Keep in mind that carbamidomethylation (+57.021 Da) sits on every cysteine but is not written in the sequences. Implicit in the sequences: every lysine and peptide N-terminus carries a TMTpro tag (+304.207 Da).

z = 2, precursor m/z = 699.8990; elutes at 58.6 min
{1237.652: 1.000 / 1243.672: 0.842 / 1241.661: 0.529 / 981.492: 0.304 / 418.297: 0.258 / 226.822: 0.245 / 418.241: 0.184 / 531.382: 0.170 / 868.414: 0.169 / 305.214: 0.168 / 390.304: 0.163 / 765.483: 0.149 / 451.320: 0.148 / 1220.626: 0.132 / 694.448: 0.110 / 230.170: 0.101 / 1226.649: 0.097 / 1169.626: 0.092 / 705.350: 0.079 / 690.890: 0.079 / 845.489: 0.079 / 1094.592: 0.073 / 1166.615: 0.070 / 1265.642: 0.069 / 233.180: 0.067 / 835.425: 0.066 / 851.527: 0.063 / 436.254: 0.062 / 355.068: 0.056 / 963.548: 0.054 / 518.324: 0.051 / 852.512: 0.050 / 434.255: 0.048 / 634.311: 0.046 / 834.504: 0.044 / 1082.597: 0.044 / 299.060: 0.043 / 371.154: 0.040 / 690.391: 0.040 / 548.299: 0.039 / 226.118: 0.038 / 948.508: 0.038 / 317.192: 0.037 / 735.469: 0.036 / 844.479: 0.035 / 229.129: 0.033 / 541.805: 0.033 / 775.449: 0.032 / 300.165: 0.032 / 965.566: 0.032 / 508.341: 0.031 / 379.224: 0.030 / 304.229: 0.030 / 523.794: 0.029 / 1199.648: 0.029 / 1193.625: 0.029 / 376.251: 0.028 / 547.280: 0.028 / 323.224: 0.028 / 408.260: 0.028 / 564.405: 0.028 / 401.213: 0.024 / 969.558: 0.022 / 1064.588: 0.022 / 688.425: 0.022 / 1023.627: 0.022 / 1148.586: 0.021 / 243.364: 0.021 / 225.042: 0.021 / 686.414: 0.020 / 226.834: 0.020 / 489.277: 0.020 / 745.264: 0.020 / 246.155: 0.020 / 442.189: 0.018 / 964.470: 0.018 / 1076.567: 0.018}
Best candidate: ILYASETAAR
Conf.: 99%
Mods: only the fixed ones
Calculated monoisotopic mass: 1397.7839 Da
Precursor mass error: -0.3 ppm
Share of listed intensity explained: 32%
Bond coverage: 8 of 9
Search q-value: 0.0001
Fragment annotation:
m/z 246.16: y2
m/z 317.19: y3
m/z 418.24: y4
m/z 547.28: y5
m/z 634.31: y6
m/z 705.35: y7
m/z 868.41: y8
m/z 981.49: y9
m/z 418.30: b1
m/z 531.38: b2
m/z 694.45: b3
m/z 765.48: b4
m/z 852.51: b5
m/z 1082.60: b7
m/z 229.13: y2-NH3
m/z 300.17: y3-NH3
m/z 401.21: y4-NH3
m/z 964.47: y9-NH3
m/z 834.50: b5-H2O
m/z 963.55: b6-H2O
m/z 1064.59: b7-H2O
m/z 390.30: a1
m/z 690.89: precursor-H2O²⁺
m/z 305.21: tag ion

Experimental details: Proteins were digested with trypsin. Data acquired on Orbitrap Fusion Lumos.